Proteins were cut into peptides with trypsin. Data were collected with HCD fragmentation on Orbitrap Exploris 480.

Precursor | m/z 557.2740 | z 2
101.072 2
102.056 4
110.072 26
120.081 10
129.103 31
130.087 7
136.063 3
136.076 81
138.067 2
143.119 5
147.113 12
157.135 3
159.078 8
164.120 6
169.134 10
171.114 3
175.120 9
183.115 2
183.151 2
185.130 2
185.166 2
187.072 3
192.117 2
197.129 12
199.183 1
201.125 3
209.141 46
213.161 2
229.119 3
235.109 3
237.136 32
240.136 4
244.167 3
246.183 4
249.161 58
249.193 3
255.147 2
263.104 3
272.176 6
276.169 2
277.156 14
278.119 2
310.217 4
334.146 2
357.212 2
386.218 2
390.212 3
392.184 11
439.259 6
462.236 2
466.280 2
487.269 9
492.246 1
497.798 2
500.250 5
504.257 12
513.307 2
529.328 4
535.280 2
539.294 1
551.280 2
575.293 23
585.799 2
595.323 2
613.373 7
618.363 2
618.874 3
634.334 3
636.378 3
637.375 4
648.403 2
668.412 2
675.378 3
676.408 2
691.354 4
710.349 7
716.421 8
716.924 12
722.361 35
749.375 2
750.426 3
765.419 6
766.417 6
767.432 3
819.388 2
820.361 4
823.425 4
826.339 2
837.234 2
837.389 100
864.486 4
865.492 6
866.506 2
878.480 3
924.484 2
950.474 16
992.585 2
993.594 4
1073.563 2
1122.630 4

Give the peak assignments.
y1 +R 175.12, y2 +T 276.17, y3 +N 390.21, y4 +N 504.26, y5 +A 575.29, y6 +F 722.36, y7 +D 837.39, y8 +L 950.47, b2 +YL 277.16, b3 +D 392.18, b7-H2O 820.36, a2 249.16, int. LD-CO 201.13, int. LD 229.12, int. DF-CO 235.11, int. DF 263.10, imm(F) 120.08, imm(Y) 136.08

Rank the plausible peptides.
{"YLDFANNTR": 0.99}
Probable second peptide in the scan: HVPVIEKVEGGYLVK [z=3] - y1 147.11, b2 237.14, y2 246.18, y6 636.38, y7 765.42, y8 864.49, y9 992.59